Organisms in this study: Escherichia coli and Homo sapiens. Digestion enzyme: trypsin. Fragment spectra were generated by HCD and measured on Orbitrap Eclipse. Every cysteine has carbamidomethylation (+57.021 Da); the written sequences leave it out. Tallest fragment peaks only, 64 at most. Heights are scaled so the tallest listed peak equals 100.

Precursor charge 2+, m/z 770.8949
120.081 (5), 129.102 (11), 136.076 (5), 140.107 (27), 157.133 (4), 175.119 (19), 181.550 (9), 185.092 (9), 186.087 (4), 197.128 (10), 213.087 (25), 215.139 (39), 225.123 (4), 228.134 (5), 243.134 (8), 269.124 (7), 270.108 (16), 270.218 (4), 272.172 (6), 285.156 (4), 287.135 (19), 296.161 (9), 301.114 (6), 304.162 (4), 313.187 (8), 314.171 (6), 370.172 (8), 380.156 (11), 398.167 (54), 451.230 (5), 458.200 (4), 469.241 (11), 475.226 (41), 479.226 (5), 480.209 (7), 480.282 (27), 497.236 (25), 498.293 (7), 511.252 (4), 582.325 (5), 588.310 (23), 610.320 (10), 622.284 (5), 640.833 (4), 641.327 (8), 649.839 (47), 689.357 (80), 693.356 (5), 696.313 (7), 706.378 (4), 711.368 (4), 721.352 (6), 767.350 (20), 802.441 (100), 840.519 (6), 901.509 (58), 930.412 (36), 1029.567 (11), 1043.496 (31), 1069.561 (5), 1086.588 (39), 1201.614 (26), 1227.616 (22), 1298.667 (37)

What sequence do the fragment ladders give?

Charge 2+ and m/z 770.8949 put the neutral mass of the precursor at 1539.775 Da.

y ladder (C-terminus first), start = water + proton (19.018):
y1 175.119: +156.101 = R
y2 304.162: +129.043 = E
y3 451.230: +147.068 = F
y5 696.313: +245.083 = a gap that may be M + N (this step gives no order)
y6 767.350: +71.037 = A
y7 930.412: +163.062 = Y
y8 1043.496: +113.084 = L/I
y? 1227.616: +184.120 = a gap that may be A + L/I (this step gives no order)
MH+ - last y ion: 313.17 = an unresolved gap

Starting from a proton (1.007), the b series reads from the N-terminus:
b? 314.171: +313.164 = an unresolved gap
b? 498.293: +184.122 = a gap that may be A + L/I (this step gives no order)

So far the sequence reads {313.164}{184.122}LYA{245.083}FER, with masses in place of the unread parts. I and L are not distinguished.

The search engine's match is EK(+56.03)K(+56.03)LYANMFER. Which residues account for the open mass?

313.164: EK(+56.03), 313.164 by calculation
184.122: K(+56.03), 184.121 by calculation
245.083: NM, 245.083 by calculation
Whole peptide: calculated 1539.776 Da, measured 1539.775.

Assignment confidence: 90%
Peak labels: imm. F = 120.081; imm. Y = 136.076; y1 = 175.119; y2-NH3 = 287.135; b2-H2O = 296.161; y2 = 304.162; b2 = 314.171; y3 = 451.230; b3-H2O = 480.282; b3 = 498.293; y5 = 696.313; y10(2+) = 706.378; y6 = 767.350; y7 = 930.412; y8 = 1043.496; y9 = 1227.616